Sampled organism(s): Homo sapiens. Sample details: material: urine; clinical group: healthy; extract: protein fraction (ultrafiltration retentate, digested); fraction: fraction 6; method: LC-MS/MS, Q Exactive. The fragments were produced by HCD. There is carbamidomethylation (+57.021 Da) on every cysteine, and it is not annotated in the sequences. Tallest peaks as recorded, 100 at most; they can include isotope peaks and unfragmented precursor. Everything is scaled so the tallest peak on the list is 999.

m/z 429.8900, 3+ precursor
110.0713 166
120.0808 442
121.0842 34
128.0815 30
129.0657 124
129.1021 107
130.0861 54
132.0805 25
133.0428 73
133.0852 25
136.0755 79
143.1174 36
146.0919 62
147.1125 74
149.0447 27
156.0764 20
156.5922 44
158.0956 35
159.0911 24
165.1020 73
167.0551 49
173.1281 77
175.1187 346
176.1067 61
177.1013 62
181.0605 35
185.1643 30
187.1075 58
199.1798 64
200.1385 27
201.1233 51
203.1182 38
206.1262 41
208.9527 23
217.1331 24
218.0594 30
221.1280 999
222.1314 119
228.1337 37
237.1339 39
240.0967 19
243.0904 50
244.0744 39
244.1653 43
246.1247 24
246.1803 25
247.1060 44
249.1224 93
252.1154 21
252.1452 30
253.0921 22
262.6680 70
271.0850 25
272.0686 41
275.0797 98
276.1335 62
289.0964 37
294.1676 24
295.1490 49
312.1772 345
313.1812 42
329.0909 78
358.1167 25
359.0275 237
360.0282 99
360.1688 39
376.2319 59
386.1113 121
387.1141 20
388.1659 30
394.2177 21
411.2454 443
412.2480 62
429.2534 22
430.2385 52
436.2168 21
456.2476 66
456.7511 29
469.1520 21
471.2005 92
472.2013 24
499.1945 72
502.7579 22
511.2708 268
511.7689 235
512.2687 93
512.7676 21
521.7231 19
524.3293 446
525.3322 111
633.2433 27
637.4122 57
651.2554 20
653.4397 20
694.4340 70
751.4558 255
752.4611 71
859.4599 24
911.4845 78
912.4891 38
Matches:
  TFQCGGILVHR (90%)
Molecular formula: C56H90N18O15S
Monoisotopic mass: 1286.6554 Da
Mass error: -5.6 ppm
Explained intensity: 60%
Source protein: Kallikrein-1 (KLK1, P06870)
Measured neutral mass: 1286.648 Da
Residues whose order the peaks leave open: T1-F2
Peak labels: 175.1187 = y1 | 312.1772 = y2 | 156.5922 = y2++ | 411.2454 = y3 | 206.1262 = y3++ | 524.3293 = y4 | 262.6680 = y4++ | 637.4122 = y5 | 694.4340 = y6 | 751.4558 = y7 | 376.2319 = y7++ | 911.4845 = y8 | 456.2476 = y8++ | 249.1224 = b2 | 651.2554 = b6 | 294.1676 = y2-H2O | 295.1490 = y2-NH3 | 394.2177 = y3-NH3 | 633.2433 = b6-H2O | 221.1280 = a2 | 218.0594 = int(CG) | 228.1337 = int(GGI) | 237.1339 = int(VH) | 275.0797 = int(CGG) | 276.1335 = int(FQ) | 289.0964 = int(QC) | 388.1659 = int(CGGI) | 110.0713 = immonium H | 120.0808 = immonium F | 133.0428 = immonium C(cam) | 121.0842 = immonium F M+1 | 222.1314 = a2 M+1 | 313.1812 = y2 M+1 | 412.2480 = y3 M+1 | 456.7511 = y8++ M+1 | 525.3322 = y4 M+1 | 752.4611 = y7 M+1 | 912.4891 = y8 M+1